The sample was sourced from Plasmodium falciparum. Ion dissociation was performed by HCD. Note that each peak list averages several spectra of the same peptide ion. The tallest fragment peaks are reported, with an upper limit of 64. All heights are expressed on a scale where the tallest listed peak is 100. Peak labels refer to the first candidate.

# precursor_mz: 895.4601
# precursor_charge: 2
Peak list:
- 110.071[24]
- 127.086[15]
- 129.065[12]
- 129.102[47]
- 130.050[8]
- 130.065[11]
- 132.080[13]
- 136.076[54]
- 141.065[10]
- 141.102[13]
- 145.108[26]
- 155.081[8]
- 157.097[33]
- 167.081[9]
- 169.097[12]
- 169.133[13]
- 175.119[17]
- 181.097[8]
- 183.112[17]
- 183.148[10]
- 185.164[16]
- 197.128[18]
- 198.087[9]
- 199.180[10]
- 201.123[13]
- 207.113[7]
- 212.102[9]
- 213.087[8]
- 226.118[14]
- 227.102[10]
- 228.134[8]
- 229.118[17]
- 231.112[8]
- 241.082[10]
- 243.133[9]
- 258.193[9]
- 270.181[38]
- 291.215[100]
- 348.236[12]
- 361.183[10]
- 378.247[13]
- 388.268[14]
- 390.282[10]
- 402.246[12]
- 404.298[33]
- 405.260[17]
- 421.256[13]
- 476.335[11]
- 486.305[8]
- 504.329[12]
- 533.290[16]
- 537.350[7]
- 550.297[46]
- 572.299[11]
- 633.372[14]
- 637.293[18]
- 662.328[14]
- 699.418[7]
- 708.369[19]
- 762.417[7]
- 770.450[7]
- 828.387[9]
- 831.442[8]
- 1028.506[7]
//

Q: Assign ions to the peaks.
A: y1 175.119, y3 421.256, y4 550.297, y6 828.387, y8 1028.506, b1 258.193, b2 405.260, b3 504.329, b4 633.372, b5 762.417, b6-H2O 831.442, a3 476.335, Imm-Y 136.076, tag ion 145.108

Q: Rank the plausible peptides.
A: {"(itraq4)-IFVEESIYDEFVR": "99%"}

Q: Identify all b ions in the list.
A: b1, b2, b3, b4 and b5.

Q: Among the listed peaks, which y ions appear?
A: y1, y3, y4, y6 and y8.